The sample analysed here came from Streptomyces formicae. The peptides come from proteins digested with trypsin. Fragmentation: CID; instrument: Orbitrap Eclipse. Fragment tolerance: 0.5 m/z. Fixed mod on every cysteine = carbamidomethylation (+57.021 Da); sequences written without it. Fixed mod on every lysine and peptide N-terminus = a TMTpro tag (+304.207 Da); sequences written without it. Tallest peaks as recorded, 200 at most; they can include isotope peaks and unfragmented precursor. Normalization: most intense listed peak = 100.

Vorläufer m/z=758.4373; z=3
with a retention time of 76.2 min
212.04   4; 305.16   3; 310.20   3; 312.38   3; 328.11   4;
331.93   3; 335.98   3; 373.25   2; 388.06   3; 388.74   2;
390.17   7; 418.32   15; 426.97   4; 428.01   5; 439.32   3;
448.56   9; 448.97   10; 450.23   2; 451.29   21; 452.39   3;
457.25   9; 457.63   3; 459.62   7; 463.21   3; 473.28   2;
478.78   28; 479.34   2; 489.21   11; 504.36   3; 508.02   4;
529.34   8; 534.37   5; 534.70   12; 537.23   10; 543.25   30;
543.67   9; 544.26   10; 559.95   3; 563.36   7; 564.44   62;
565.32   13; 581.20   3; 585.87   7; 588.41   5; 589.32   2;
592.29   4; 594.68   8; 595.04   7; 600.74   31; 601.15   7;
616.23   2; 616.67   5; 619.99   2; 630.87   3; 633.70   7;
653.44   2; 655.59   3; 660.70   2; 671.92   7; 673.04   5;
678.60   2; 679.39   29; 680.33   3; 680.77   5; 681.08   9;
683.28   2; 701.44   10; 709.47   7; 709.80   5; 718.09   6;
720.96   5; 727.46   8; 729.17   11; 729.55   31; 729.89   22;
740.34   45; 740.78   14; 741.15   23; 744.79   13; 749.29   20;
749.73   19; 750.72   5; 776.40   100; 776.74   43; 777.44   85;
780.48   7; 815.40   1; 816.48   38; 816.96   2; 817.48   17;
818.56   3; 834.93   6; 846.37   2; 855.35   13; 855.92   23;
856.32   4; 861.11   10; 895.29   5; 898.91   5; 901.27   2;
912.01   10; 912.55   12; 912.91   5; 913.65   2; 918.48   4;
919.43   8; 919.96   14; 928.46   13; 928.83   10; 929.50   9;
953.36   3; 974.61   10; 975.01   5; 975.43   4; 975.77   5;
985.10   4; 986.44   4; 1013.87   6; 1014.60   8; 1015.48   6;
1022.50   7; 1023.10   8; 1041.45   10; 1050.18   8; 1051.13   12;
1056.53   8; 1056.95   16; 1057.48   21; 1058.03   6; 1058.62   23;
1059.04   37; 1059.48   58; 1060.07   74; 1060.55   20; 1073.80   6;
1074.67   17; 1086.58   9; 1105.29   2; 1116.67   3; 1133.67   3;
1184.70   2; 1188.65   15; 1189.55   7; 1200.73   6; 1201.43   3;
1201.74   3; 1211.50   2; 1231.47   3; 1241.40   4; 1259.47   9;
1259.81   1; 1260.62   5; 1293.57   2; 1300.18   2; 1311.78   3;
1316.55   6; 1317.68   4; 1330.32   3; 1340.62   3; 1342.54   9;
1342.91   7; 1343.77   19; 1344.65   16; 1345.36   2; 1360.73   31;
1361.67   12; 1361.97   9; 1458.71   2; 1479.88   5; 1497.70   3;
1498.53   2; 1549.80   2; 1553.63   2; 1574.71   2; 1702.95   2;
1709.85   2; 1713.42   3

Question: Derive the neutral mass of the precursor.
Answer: 2272.290 Da, which is the difference m/z − 1.00728 multiplied by 3.

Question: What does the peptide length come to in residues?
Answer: A total of 16 residues.

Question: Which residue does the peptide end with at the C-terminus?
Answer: K (lysine).

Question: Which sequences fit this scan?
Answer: IAVLDTGVDATHPDLK
ID confidence: near certain, 99%
Alternative assignments: none in contention

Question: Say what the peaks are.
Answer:
m/z 418.32: b1
m/z 451.29: y1
m/z 452.39: y1 M+1
m/z 457.25: y5++
m/z 489.21: b2
m/z 537.23: b8++
m/z 543.25: y7++
m/z 564.44: y2
m/z 565.32: y2 M+1
m/z 588.41: b3
m/z 594.68: b9++
m/z 600.74: y8++
m/z 679.39: y3
m/z 680.33: y3 M+1
m/z 681.08: b11++
m/z 701.44: b4
m/z 729.55: y11++
m/z 740.34: b12-H2O++
m/z 749.29: b12++
m/z 776.40: y4
m/z 816.48: b5
m/z 855.92: b14++
m/z 912.01: b15++
m/z 919.43: y15-H2O++
m/z 928.46: y15++
m/z 974.61: b7
m/z 1014.60: y6
m/z 1015.48: y6 M+1
m/z 1188.65: b9
m/z 1189.55: b9 M+1
m/z 1200.73: y8
m/z 1259.81: b10
m/z 1360.73: b11
m/z 1361.67: b11 M+1
m/z 1497.70: b12
m/z 1498.53: b12 M+1
m/z 1709.85: b14

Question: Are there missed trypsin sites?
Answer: Missed sites: 0.

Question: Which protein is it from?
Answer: Peptidase S8/S53 domain-containing protein (KY5_3092, A0A291Q8I4), residues 238 to 253; the same sequence is also encoded elsewhere (other genes: 1).

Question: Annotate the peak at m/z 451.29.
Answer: At m/z 451.29: y1, corresponding to the last residue (K), charge 1+.

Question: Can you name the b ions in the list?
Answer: b1, b2, b3, b4, b5, b7, b8, b9, b10, b11, b12, b14 and b15.